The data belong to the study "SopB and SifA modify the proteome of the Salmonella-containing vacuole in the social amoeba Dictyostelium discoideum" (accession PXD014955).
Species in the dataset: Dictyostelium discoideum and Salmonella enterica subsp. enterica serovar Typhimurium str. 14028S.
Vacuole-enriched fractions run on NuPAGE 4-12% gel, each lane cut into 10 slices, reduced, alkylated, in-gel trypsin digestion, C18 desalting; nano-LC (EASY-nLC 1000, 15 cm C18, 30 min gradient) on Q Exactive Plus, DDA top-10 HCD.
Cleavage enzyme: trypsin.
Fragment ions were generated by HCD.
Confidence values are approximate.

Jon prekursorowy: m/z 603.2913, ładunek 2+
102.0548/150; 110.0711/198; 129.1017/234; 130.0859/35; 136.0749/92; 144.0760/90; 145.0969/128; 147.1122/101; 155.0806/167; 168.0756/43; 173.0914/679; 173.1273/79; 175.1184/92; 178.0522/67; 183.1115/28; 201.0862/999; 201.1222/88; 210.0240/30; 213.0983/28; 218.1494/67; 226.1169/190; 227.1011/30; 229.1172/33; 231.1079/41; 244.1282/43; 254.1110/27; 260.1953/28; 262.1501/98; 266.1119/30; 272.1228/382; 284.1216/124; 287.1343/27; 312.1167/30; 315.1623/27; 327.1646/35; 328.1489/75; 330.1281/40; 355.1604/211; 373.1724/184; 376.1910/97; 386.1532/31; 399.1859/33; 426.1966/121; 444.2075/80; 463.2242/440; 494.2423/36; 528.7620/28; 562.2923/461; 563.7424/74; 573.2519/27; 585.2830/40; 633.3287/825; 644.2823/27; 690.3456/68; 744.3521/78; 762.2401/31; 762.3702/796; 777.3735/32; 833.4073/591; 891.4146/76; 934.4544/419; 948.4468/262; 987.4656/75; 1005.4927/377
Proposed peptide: AEATAEAVSNSR (very high)
Explained intensity: 70%; Bond coverage: 10 of 11; Protein: Delta 9 fatty acid desaturase (DDB_G0273105, Q556T4); Location: 380-391; Taxon: Dictyostelium discoideum; Observed mass: 1204.568 Da
Fragment assignments: 102.0548 = imm(E), 173.0914 = a2, 175.1184 = y1, 201.0862 = b2, 244.1282 = a3, 254.1110 = b3-H2O, 262.1501 = y2, 272.1228 = b3, 355.1604 = b4-H2O, 373.1724 = b4, 376.1910 = y3, 426.1966 = b5-H2O, 444.2075 = b5, 463.2242 = y4, 494.2423 = y10-H2O++, 562.2923 = y5, 573.2519 = b6, 633.3287 = y6, 644.2823 = b7, 762.3702 = y7, 833.4073 = y8, 934.4544 = y9, 1005.4927 = y10